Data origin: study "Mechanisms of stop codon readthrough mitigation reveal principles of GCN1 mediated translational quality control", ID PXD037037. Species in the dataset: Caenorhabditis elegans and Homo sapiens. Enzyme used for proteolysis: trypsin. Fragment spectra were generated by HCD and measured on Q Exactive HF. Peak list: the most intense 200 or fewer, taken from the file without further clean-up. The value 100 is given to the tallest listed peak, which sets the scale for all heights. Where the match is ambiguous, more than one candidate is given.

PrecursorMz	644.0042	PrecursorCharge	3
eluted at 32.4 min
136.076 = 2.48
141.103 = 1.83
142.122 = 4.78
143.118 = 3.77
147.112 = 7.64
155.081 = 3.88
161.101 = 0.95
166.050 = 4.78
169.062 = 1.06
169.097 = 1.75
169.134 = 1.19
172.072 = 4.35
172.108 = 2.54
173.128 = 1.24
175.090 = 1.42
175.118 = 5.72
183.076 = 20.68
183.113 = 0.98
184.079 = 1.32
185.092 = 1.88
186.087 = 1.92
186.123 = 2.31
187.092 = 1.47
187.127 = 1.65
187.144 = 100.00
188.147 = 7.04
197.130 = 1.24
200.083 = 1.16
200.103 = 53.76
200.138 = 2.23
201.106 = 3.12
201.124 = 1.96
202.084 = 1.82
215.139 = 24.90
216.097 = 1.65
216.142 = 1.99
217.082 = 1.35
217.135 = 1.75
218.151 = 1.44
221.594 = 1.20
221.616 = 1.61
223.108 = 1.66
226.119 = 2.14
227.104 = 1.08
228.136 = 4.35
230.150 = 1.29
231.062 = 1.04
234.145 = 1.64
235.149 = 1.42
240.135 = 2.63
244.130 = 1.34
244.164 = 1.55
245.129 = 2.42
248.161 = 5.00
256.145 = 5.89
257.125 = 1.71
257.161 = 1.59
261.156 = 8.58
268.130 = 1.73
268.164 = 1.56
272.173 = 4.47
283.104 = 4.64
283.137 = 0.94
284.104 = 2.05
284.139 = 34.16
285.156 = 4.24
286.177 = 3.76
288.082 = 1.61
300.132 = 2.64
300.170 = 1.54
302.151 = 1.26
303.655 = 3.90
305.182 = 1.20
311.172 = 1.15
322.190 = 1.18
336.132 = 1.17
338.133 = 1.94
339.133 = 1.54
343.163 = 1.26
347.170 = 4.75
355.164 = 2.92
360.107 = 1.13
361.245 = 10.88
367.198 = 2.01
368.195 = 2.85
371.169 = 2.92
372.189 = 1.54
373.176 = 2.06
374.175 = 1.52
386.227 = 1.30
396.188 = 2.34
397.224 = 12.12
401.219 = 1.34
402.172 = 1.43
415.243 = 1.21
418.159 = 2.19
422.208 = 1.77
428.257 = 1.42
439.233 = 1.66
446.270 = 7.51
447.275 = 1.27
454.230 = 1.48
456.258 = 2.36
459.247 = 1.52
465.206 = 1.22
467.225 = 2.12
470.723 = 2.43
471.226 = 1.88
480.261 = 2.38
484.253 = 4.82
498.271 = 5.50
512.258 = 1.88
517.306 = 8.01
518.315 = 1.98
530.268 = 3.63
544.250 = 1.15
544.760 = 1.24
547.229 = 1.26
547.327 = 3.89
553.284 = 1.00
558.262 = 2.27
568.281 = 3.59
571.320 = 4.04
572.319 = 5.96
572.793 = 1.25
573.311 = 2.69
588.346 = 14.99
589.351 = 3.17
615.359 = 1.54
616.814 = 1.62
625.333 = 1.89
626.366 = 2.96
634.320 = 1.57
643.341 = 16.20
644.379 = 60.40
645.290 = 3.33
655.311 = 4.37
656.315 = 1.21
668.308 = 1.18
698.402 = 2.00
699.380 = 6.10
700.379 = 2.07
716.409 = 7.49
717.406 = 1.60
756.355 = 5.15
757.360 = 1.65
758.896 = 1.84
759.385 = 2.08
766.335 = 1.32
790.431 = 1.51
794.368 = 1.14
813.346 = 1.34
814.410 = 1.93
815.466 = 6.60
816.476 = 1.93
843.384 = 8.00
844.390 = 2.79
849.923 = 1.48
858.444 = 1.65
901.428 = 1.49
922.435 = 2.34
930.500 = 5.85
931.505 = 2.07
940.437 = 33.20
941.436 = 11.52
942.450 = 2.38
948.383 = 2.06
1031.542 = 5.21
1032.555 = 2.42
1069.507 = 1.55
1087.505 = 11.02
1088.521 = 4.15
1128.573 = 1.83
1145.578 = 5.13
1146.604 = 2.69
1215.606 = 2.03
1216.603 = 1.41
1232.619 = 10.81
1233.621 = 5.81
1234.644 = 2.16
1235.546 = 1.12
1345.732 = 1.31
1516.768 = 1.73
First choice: TIAQGNLSNTDVQAAK(+57.02)NK - fairly confident, 90%
Modified residues: carbamidomethylation on K16
Formula: C79H136N26O30
Precursor mass error: -0.4 ppm
Matched intensity: 35%
Bond coverage: 14 of 17
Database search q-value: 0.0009
Protein match: Cytochrome b-c1 complex subunit 2, mitochondrial (UQCRC2, P22695)
Species: Homo sapiens
Order taken from the database: T1-I2, G5-L7
Annotated peaks: [(147.112, "y1"), (187.144, "a2"), (188.147, "a2 M+1"), (197.130, "b2-H2O"), (215.139, "b2"), (216.142, "b2 M+1"), (244.130, "y2-NH3"), (257.125, "AQG internal"), (261.156, "y2"), (268.164, "b3-H2O"), (285.156, "GNL internal"), (286.177, "b3"), (300.132, "QGN internal"), (343.163, "DVQ internal"), (371.169, "AQGN internal"), (372.189, "GNLS internal"), (418.159, "SNTD internal"), (446.270, "y3"), (447.275, "y3 M+1"), (454.230, "b5-NH3"), (456.258, "QAAK(+57.02) internal"), (517.306, "y4"), (568.281, "b6-NH3"), (571.320, "y5-NH3"), (588.346, "y5"), (589.351, "y5 M+1"), (616.814, "y11++"), (699.380, "y6-NH3"), (700.379, "y6-NH3 M+1"), (716.409, "y6"), (717.406, "y6 M+1"), (758.896, "y14++"), (814.410, "y15-NH3++"), (815.466, "y7"), (816.476, "y7 M+1"), (849.923, "y16-NH3++"), (858.444, "y16++"), (930.500, "y8"), (931.505, "y8 M+1"), (1031.542, "y9"), (1128.573, "y10-NH3"), (1145.578, "y10"), (1215.606, "y11-NH3"), (1216.603, "y11-NH3 M+1"), (1232.619, "y11"), (1233.621, "y11 M+1"), (1516.768, "y14")]